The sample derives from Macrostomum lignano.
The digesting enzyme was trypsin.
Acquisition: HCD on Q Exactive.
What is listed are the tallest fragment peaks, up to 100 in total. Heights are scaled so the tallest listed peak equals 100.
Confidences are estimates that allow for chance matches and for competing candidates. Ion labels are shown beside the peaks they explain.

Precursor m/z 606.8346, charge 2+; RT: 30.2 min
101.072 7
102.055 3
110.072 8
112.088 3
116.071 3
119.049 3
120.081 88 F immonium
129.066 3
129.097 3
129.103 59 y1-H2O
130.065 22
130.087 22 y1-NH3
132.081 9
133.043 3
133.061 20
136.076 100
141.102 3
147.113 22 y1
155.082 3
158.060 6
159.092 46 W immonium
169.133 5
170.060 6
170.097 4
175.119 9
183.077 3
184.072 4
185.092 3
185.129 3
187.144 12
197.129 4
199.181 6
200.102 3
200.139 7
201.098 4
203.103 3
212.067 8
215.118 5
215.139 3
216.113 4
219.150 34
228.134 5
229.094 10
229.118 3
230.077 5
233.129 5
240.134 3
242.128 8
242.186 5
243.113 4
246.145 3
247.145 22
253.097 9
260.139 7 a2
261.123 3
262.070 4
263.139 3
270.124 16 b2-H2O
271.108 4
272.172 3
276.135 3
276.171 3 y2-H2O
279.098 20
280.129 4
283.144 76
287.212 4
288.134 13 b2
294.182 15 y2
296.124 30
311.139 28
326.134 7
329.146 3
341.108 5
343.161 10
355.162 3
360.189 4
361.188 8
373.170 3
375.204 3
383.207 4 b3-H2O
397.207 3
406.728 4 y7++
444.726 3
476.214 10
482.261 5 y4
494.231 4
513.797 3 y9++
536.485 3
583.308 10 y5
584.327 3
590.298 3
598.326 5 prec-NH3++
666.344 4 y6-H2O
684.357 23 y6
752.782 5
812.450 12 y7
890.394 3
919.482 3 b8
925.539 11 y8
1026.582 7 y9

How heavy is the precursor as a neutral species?
M = (m/z − 1.00728) × 2 = 1211.655 Da.

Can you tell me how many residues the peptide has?
10 residues long.

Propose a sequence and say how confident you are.
1. WTIKTTSTFK (prob. 99%)

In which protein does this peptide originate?
FABP domain-containing protein (A0A1I8IW94), residues 240 to 249 (not unique: other genes encoding it, 1).

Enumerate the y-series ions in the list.
y1, y2, y4, y5, y6, y7, y8 and y9.

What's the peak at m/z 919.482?
The peak at m/z 919.482 is b8: the first 8 residues (WTIKTTST), charge 1+.

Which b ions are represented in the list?
b2 and b8.